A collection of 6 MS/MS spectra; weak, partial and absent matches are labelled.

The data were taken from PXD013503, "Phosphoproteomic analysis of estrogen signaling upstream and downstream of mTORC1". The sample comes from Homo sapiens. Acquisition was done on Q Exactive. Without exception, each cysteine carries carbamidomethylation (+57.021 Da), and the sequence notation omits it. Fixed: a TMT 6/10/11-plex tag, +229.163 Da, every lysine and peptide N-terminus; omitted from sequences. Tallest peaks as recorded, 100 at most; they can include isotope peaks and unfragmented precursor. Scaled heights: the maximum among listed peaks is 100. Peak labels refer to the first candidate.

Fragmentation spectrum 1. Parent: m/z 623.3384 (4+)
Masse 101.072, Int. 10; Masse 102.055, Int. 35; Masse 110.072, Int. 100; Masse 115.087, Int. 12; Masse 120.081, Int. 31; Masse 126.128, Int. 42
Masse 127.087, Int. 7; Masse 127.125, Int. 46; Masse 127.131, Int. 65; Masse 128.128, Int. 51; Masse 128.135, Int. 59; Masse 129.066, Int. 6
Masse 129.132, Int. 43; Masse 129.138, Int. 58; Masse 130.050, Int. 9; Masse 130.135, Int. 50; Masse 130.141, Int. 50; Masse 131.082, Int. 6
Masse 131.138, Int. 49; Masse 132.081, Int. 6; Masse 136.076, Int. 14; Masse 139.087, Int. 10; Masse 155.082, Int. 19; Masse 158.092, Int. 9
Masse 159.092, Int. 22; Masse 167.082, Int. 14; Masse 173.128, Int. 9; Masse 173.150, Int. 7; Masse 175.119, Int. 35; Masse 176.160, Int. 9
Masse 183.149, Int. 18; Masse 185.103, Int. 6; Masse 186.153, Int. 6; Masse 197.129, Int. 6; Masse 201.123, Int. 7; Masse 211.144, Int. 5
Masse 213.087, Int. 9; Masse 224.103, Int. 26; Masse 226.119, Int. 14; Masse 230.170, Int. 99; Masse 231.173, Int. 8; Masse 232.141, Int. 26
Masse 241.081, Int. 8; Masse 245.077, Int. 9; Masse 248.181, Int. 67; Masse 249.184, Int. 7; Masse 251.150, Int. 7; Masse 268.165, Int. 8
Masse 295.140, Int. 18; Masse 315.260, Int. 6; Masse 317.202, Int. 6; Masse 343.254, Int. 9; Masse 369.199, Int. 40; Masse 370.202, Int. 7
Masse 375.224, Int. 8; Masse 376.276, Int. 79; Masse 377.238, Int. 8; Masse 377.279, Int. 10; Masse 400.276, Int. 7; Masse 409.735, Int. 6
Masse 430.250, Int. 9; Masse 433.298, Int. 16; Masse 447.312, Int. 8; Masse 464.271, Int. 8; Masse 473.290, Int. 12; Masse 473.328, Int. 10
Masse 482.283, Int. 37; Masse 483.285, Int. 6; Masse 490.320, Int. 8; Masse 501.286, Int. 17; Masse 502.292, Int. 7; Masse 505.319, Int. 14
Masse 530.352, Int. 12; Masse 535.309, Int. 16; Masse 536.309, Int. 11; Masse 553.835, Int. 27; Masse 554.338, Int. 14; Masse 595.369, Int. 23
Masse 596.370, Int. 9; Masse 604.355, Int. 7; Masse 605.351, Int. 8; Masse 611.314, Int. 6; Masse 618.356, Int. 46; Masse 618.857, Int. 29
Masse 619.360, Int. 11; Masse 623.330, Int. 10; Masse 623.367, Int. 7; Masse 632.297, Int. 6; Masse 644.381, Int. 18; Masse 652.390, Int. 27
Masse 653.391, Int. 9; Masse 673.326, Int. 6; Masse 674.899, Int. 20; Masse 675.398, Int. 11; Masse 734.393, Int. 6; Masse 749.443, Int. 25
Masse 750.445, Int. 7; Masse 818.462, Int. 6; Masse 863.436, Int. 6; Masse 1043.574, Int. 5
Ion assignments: 175.119 = y1 +R | 232.141 = y2 +G | 369.199 = y3 +H | 185.103 = y3^2 | 482.283 = y4 +I | 595.369 = y5 +L | 652.390 = y6 +G | 749.443 = y7 +P | 375.224 = y7^2 | 377.238 = b1 +F | 464.271 = b2 +S | 535.309 = b3 +A | 553.835 = b6^2 +VKD | 618.356 = b7^2 +E | 674.899 = b8^2 +L | 158.092 = y1-17 | 818.462 = y8-98 | 409.735 = y8-98^2 | 1043.574 = y10-98 | 268.165 = int. PGL | 101.072 = Q immonium | 102.055 = E immonium | 110.072 = H immonium | 120.081 = F immonium | 230.170 = tag ion | 126.128 = reporter | 127.125 = reporter | 127.131 = reporter | 128.128 = reporter | 128.135 = reporter | 129.132 = reporter | 129.138 = reporter | 130.135 = reporter | 130.141 = reporter | 131.138 = reporter | 231.173 = tag ion isotope | 370.202 = y3 isotope | 483.285 = y4 isotope | 536.309 = b3 isotope | 554.338 = b6^2 isotope | 596.370 = y5 isotope | 618.857 = b7^2 isotope | 619.360 = b7^2 2nd isotope | 653.391 = y6 isotope | 675.398 = b8^2 isotope | 750.445 = y7 isotope
Rank 1: FSAVKDELPQS(ph)PGLIHGR isolated at M+1
How sure: secure, 99%
Also possible: none found
Measured neutral mass: 2489.324 Da (M+1 peak)

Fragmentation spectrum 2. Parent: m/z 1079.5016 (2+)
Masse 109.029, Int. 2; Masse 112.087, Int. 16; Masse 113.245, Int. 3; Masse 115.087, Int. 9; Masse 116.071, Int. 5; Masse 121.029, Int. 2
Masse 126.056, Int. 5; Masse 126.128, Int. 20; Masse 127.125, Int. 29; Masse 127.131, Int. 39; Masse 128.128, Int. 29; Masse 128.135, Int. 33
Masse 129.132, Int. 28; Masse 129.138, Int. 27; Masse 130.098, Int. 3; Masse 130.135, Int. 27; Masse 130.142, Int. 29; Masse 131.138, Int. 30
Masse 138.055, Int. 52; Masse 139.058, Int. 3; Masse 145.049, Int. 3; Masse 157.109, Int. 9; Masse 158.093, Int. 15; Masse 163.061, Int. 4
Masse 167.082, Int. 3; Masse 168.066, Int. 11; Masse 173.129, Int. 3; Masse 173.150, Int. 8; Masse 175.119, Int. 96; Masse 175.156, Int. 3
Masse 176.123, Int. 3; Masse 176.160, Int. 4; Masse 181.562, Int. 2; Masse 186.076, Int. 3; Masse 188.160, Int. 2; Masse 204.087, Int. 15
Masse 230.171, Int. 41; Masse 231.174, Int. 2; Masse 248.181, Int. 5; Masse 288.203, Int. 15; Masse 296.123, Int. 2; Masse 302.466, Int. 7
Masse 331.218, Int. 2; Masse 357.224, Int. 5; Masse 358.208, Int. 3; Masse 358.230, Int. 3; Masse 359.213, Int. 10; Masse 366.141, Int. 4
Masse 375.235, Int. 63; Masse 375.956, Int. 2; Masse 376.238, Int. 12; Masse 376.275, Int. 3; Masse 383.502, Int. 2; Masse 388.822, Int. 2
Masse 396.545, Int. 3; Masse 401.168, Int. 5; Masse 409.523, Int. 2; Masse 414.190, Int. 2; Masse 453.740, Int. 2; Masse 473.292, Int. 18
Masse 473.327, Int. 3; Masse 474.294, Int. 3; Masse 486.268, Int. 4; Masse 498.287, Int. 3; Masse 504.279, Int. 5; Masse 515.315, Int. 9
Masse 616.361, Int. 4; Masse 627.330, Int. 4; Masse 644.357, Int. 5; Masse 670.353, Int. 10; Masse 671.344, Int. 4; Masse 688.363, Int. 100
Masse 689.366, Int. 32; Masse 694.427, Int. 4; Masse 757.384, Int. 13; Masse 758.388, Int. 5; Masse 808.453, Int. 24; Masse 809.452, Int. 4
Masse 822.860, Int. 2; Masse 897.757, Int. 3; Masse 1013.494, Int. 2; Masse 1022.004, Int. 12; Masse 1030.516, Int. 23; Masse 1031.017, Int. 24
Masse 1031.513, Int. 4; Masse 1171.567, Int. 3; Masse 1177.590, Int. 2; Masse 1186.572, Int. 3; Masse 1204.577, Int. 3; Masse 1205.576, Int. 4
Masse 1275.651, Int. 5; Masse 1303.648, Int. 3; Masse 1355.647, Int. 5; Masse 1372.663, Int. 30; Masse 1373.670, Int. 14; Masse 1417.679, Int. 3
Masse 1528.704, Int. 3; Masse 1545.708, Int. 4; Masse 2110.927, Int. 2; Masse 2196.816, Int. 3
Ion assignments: 175.119 = y1 +R | 288.203 = y2 +L | 375.235 = y3 +S | 504.279 = y4 +E | 688.363 = y6 +PS | 359.213 = b1 +E | 515.315 = b2 +R | 644.357 = b3 +E | 1204.577 = b9 | 1303.648 = b10 +V | 157.109 = y1-18 | 158.093 = y1-17 | 357.224 = y3-18 | 358.208 = y3-17 | 486.268 = y4-18 | 670.353 = y6-18 | 757.384 = y7-98 | 1171.567 = y11-98 | 1545.708 = y15-98 | 498.287 = b2-17 | 627.330 = b3-17 | 1186.572 = b9-18 | 1372.663 = b11-98 | 331.218 = a1 | 616.361 = a3 | 1275.651 = a10 | 1030.516 = precursor-98^2 | 401.168 = int. PSES | 112.087 = R-17 immonium | 230.171 = tag ion | 126.128 = reporter | 127.125 = reporter | 127.131 = reporter | 128.128 = reporter | 128.135 = reporter | 129.132 = reporter | 129.138 = reporter | 130.135 = reporter | 130.142 = reporter | 131.138 = reporter | 176.123 = y1 isotope | 231.174 = tag ion isotope | 358.230 = y3-18 isotope | 376.238 = y3 isotope | 689.366 = y6 isotope | 758.388 = y7-98 isotope | 1031.017 = precursor-98^2 isotope | 1031.513 = precursor-98^2 2nd isotope | 1205.576 = b9 isotope | 1373.670 = b11-98 isotope
Rank 1: ERESSANNSVS(ph)PSESLR
How sure: secure, 99%
Also possible: none found
Measured neutral mass: 2156.989 Da

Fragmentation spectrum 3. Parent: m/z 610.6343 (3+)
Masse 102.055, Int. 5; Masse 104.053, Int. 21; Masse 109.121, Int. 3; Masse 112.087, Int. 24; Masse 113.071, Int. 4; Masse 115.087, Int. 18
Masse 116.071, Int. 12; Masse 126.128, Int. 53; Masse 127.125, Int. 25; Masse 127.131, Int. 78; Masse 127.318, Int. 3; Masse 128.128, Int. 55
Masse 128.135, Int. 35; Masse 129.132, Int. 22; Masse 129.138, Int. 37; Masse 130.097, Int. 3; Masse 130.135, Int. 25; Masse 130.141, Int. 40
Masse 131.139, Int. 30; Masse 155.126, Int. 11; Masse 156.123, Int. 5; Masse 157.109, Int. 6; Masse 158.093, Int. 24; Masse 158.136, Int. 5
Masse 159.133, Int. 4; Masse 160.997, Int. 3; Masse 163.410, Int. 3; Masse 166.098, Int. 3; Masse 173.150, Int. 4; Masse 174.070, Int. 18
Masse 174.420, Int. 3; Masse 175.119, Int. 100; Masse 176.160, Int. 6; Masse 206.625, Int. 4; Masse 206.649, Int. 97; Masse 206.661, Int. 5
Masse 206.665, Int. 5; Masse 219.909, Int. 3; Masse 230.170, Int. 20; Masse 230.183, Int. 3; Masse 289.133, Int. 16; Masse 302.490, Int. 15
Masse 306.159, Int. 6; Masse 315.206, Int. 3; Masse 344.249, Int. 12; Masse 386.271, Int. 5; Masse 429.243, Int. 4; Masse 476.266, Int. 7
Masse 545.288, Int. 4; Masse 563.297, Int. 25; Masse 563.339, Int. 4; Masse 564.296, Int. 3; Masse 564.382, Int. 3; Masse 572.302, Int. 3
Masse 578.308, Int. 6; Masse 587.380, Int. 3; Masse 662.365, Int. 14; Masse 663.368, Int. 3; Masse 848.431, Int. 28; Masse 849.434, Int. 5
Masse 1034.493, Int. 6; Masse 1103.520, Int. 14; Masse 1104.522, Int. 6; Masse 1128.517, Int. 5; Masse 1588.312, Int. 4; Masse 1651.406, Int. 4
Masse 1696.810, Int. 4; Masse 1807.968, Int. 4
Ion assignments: 175.119 = y1 +R | 306.159 = y2 +M | 476.266 = y4 +GL | 563.297 = y5 +S | 662.365 = y6 +V | 848.431 = y8 +GE | 1034.493 = y10 +GE | 386.271 = b1 +R | 315.206 = b3^2 +SR | 157.109 = y1-18 | 158.093 = y1-17 | 289.133 = y2-17 | 545.288 = y5-18 | 1103.520 = y11-98 | 102.055 = E immonium | 104.053 = M immonium | 112.087 = R-17 immonium | 230.170 = tag ion | 126.128 = reporter | 127.125 = reporter | 127.131 = reporter | 128.128 = reporter | 128.135 = reporter | 129.132 = reporter | 129.138 = reporter | 130.135 = reporter | 130.141 = reporter | 131.139 = reporter | 564.296 = y5 isotope | 663.368 = y6 isotope | 849.434 = y8 isotope | 1104.522 = y11-98 isotope
Rank 1: RSRS(ph)GEGEVSGLMR
How sure: probable, 95%
Also possible: RS(ph)RSGEGEVSGLMR (outside chance, 5%)
Measured neutral mass: 1828.881 Da

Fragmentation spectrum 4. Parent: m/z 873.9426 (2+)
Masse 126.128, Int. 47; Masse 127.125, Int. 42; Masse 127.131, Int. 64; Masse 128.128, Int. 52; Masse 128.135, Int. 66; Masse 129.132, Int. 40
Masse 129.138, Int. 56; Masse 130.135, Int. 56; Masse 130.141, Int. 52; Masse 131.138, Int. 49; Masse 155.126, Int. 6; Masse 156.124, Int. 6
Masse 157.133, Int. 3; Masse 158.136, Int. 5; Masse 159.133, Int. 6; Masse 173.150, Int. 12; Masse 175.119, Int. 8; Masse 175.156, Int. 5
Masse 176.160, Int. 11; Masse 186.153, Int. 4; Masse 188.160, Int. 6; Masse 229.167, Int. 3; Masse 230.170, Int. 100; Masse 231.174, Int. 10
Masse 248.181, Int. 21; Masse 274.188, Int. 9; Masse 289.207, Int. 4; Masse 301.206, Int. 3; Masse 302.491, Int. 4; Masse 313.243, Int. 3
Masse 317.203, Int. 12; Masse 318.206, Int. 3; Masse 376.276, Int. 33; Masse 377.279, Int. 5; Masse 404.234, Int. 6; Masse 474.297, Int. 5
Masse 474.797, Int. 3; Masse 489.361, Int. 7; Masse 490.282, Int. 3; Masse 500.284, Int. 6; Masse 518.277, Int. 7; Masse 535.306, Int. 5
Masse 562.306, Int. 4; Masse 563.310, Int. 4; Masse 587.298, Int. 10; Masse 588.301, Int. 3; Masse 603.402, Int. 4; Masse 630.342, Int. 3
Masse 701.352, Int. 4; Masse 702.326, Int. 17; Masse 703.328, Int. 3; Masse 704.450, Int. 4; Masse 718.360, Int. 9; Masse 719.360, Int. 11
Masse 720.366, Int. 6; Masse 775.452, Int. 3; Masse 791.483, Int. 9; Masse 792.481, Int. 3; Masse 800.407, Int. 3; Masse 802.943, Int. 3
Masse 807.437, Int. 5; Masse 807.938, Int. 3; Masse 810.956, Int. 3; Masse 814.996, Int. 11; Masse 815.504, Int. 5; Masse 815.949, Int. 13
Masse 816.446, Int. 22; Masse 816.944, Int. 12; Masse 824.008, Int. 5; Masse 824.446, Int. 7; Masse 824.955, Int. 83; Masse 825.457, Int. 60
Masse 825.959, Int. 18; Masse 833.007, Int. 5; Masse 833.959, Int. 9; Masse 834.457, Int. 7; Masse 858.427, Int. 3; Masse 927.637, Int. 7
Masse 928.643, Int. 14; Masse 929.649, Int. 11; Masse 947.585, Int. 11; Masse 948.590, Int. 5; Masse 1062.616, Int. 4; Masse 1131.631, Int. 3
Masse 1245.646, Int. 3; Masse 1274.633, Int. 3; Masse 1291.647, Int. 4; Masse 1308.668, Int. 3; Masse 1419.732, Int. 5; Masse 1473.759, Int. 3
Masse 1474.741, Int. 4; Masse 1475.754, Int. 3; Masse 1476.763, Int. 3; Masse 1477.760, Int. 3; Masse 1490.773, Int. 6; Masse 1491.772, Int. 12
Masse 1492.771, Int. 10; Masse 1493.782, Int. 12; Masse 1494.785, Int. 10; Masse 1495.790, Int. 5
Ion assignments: 376.276 = y1 +K | 489.361 = y2 +L | 603.402 = y3 +N | 704.450 = y4 +T | 791.483 = y5 +S | 947.585 = y6 +R | 474.297 = y6^2 | 1062.616 = y7 +D | 317.203 = b1 +S | 404.234 = b2 +S | 518.277 = b3 +N | 1131.631 = y8-98 | 587.298 = b4-98 | 702.326 = b5-98 | 858.427 = b6-98 | 289.207 = a1 | 490.282 = a3 | 824.955 = precursor-98^2 | 230.170 = tag ion | 126.128 = reporter | 127.125 = reporter | 127.131 = reporter | 128.128 = reporter | 128.135 = reporter | 129.132 = reporter | 129.138 = reporter | 130.135 = reporter | 130.141 = reporter | 131.138 = reporter | 231.174 = tag ion isotope | 318.206 = b1 isotope | 377.279 = y1 isotope | 474.797 = y6^2 isotope | 588.301 = b4-98 isotope | 703.328 = b5-98 isotope | 792.481 = y5 isotope | 825.457 = precursor-98^2 isotope | 825.959 = precursor-98^2 2nd isotope | 948.590 = y6 isotope
Rank 1: SSNS(ph)DRSTNLK
How sure: secure, 99%
Also possible: none found
Measured neutral mass: 1745.871 Da

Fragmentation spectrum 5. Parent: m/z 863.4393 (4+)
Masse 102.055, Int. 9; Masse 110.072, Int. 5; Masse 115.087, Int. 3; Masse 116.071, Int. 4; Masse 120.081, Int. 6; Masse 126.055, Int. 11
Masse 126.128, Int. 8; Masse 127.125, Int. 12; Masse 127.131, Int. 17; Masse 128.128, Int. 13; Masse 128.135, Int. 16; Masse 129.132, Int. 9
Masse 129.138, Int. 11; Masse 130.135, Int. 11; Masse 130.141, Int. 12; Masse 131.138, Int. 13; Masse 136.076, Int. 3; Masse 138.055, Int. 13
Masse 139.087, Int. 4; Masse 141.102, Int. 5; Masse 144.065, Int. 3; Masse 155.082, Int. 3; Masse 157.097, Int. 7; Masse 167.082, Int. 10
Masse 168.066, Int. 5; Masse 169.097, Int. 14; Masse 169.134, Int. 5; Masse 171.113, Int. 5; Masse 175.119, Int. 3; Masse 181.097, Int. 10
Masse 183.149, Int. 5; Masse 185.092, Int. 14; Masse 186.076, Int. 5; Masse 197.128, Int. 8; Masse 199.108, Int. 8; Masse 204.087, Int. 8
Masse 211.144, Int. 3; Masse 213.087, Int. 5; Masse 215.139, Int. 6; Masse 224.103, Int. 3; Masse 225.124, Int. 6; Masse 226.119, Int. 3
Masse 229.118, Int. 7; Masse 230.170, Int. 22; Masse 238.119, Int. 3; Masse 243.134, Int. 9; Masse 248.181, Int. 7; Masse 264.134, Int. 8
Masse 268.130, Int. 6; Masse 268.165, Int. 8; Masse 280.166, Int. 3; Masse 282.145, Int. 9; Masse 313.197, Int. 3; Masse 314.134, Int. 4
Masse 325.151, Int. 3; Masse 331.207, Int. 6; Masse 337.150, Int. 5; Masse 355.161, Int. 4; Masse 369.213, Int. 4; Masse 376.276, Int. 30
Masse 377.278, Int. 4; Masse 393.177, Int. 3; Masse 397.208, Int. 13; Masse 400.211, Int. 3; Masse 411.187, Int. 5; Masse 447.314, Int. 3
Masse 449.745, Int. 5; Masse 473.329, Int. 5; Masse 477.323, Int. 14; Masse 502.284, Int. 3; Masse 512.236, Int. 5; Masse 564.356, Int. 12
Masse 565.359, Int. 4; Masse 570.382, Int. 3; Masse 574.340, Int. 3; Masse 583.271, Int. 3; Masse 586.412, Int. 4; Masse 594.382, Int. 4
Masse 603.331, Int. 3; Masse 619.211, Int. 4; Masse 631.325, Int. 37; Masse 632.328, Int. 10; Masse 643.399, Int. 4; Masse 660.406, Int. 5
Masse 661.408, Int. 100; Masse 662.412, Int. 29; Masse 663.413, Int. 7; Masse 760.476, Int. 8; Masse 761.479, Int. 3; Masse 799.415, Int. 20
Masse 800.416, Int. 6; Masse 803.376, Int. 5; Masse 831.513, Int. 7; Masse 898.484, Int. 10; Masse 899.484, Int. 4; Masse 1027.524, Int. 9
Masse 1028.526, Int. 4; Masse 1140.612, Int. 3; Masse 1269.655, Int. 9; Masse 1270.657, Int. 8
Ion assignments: none made
Rank 1: none found
Measured neutral mass: 3449.728 Da

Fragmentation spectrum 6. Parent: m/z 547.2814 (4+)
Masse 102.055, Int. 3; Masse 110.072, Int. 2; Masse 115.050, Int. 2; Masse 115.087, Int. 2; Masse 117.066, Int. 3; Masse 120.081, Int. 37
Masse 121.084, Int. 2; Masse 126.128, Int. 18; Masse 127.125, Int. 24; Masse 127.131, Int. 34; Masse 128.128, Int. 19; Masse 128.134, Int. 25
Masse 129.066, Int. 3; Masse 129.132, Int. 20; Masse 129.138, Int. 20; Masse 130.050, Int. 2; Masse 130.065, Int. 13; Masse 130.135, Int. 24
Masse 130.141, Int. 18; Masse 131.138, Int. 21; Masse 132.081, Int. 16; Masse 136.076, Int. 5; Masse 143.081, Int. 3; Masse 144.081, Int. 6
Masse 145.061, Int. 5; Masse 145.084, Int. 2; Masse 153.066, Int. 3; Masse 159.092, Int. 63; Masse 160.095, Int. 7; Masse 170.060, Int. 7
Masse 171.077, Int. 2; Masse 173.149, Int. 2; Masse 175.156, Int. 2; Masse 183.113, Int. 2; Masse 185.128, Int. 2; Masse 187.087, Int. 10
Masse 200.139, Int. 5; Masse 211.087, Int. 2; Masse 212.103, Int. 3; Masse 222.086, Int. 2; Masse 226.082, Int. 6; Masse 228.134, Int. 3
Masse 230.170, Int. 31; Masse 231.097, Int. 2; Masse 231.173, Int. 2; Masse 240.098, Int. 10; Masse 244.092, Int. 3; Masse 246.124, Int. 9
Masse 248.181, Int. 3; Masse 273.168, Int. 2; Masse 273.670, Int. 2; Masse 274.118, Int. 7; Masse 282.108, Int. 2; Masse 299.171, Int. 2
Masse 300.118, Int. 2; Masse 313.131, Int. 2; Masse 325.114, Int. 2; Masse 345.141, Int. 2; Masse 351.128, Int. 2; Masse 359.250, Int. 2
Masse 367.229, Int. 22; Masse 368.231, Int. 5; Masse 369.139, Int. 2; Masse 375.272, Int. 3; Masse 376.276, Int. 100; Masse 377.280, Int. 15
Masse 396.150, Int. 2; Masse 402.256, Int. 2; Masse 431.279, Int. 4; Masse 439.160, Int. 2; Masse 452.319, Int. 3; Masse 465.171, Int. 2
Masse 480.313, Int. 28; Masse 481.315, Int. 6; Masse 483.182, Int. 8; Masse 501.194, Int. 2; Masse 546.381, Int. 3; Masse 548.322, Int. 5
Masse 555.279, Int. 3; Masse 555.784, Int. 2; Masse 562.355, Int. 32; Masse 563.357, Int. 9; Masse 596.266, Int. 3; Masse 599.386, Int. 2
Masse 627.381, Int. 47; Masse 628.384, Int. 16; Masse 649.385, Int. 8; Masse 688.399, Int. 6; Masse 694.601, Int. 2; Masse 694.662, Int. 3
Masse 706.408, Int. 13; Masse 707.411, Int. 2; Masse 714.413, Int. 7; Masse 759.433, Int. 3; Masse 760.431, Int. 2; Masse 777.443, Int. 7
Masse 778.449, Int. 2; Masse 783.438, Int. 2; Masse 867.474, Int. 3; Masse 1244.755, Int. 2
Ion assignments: 376.276 = y1 +K | 562.355 = y2 +W | 649.385 = y3 +S | 706.408 = y4 +G | 777.443 = y5 +A | 367.229 = b1 +H | 480.313 = b2 +L | 627.381 = b3 +F | 714.413 = b4 +S | 359.250 = y1-17 | 273.168 = y2-17^2 | 688.399 = y4-18 | 759.433 = y5-18 | 783.438 = b5-98 | 452.319 = a2 | 599.386 = a3 | 115.087 = int. AA-28 | 117.066 = int. GS-28 | 129.066 = int. AG | 143.081 = int. AA | 145.061 = int. GS | 185.128 = int. LA | 200.139 = int. NL-28 | 226.082 = int. EN-18 | 228.134 = int. NL | 231.097 = int. TE | 244.092 = int. EN | 246.124 = int. SW-28 | 274.118 = int. SW | 299.171 = int. NLA | 345.141 = int. TEN | 102.055 = E immonium | 110.072 = H immonium | 120.081 = F immonium | 159.092 = W immonium | 230.170 = tag ion | 126.128 = reporter | 127.125 = reporter | 127.131 = reporter | 128.128 = reporter | 128.134 = reporter | 129.132 = reporter | 129.138 = reporter | 130.135 = reporter | 130.141 = reporter | 131.138 = reporter | 121.084 = F immonium isotope | 160.095 = W immonium isotope | 231.173 = tag ion isotope | 273.670 = y2-17^2 isotope | 368.231 = b1 isotope | 377.280 = y1 isotope | 481.315 = b2 isotope | 563.357 = y2 isotope | 628.384 = b3 isotope | 707.411 = y4 isotope | 760.431 = y5-18 isotope | 778.449 = y5 isotope
Rank 1: HLFSS(ph)TENLAAGSWK
How sure: favoured, 65%
Also possible: HLFSST(ph)ENLAAGSWK (outside chance, 30%)
Measured neutral mass: 2185.096 Da